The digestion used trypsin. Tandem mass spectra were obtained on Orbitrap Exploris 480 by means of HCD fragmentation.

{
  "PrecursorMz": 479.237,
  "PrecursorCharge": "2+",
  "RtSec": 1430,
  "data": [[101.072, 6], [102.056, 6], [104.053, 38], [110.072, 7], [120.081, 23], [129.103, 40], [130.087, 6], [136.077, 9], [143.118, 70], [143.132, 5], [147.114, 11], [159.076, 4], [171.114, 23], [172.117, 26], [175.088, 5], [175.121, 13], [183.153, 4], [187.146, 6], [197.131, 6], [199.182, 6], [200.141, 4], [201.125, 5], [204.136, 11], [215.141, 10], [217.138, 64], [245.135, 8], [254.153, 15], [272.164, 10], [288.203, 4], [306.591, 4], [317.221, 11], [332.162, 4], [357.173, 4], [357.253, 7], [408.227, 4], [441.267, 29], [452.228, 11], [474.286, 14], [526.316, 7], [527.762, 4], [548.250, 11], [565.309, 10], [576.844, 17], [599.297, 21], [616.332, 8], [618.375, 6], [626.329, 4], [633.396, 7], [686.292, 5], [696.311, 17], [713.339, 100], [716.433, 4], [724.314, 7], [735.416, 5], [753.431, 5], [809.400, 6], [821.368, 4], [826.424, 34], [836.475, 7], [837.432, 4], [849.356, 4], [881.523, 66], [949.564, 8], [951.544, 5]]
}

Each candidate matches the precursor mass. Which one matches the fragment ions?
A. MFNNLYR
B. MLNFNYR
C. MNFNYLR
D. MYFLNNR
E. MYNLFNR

Answer: B (MLNFNYR). b and y ions with a match: 3 for A, 7 for B, 4 for C, 2 for D and 2 for E.

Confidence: 99%
Annotation: immonium M (104.053), immonium F (120.081), immonium Y (136.077), y1 (175.121), a2 (217.138), b2 (245.135), y5++ (357.173), y3 (452.228), y4 (599.297), y5-NH3 (696.311), y5 (713.339), y6-NH3 (809.400), y6 (826.424)